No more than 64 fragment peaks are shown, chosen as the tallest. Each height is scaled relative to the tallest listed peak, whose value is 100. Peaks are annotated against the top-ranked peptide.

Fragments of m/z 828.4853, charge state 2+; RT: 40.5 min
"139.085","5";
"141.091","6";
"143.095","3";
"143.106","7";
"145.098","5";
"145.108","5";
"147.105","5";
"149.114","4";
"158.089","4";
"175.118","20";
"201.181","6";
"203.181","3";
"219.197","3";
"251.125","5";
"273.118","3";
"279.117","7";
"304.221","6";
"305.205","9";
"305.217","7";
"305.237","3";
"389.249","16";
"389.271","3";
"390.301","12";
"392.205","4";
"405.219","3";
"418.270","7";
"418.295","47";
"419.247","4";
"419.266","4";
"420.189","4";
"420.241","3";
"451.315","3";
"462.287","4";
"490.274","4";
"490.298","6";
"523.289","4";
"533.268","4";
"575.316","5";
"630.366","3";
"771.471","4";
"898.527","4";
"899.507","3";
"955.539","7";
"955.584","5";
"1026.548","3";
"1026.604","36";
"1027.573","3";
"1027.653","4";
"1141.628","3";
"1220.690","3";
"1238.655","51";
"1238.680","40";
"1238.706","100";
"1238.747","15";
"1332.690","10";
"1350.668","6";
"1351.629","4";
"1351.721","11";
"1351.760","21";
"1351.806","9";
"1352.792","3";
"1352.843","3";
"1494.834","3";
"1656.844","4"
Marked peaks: b(1) = 418.295; y(12) = 1238.680; y(10) = 1026.604; y(1) = 175.118; y(3) = 389.249; a(1) = 390.301; y(9) = 955.539; y(5) = 575.316; y(1)-NH3 = 158.089; y(8) = 898.527; b(3) = 630.366; y(11) = 1141.628
First choice: [+304.2054]-IPDAGPILADTLR
Probability correct: 0.99
Formula: C67[13C]7H126N19[15N]O22 | Explained intensity: 32% | Cleavages seen: 8 of 12 | Taxon: Felis catus | Residues whose order the peaks leave open: P6-L8, A9-D10, T11-L12

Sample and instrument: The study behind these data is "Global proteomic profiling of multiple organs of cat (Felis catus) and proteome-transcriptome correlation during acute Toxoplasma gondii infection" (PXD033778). Sampled organism(s): Felis catus. Experimental condition: time: 7 days post-infection. Proteins were subjected to digestion with trypsin. Acquired on TripleTOF 5600.